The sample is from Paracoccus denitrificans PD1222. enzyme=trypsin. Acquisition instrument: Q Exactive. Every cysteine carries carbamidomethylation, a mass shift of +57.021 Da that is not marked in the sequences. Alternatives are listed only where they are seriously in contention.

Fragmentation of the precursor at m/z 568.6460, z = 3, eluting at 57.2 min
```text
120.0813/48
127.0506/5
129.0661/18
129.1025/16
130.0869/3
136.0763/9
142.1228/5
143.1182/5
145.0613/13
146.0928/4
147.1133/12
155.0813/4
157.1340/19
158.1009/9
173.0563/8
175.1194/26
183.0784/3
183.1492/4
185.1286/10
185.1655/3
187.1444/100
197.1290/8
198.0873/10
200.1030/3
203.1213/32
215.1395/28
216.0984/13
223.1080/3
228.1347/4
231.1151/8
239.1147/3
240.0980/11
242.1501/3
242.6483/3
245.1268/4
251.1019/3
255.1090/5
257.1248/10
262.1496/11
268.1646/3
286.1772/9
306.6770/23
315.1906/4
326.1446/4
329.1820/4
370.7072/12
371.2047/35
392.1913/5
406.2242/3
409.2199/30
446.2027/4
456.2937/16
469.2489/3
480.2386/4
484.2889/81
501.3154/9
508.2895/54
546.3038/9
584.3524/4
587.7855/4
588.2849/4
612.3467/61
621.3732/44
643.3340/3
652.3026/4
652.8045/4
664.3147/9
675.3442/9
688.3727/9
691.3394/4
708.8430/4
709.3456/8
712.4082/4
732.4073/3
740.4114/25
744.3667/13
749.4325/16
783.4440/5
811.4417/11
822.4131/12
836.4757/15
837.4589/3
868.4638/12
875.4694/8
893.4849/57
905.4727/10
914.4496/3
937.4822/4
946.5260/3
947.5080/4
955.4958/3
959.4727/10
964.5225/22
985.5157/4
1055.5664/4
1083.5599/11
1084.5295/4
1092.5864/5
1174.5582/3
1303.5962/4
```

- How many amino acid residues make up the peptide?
  It has 15 residues.

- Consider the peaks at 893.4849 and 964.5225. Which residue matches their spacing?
  The gap comes to 71.0376. The residue that fits is alanine (A), residue mass 71.0371.

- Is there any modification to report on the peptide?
  No, there is none to report.

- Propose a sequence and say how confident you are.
  RDVIQQAGSQIVFSR
Estimated probability: 99%

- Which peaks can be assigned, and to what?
  120.0813: imm(F)
127.0506: GS-H2O internal
129.0661: AG internal
145.0613: GS internal
175.1194: y1
198.0873: SQ-H2O internal
200.1030: QA internal
216.0984: SQ internal
242.1501: IQ internal
242.6483: b4++
245.1268: y2-NH3
255.1090: b2-NH3
257.1248: QQ internal
262.1496: y2
306.6770: b5++
329.1820: SQI internal
370.7072: b6++
371.2047: b3
392.1913: y3-NH3
406.2242: b7++
409.2199: y3
456.2937: a4
469.2489: b9-H2O++
484.2889: b4
508.2895: y4
584.3524: a5
612.3467: b5
621.3732: y5
712.4082: a6
732.4073: y6-NH3
740.4114: b6
749.4325: y6
783.4440: a7
811.4417: b7
868.4638: b8
875.4694: y8-H2O
893.4849: y8
937.4822: b9-H2O
955.4958: b9
964.5225: y9
1055.5664: a10
1083.5599: b10
1092.5864: y10
Likely co-fragmented peptide: TIAIESGAHFEGSVQR, charge 3, m/z 567.96; its peaks: b2 215.1395, b3 286.1772, y5 546.3038, y6 675.3442, y7 822.4131, y8 959.4727, y11 1174.5582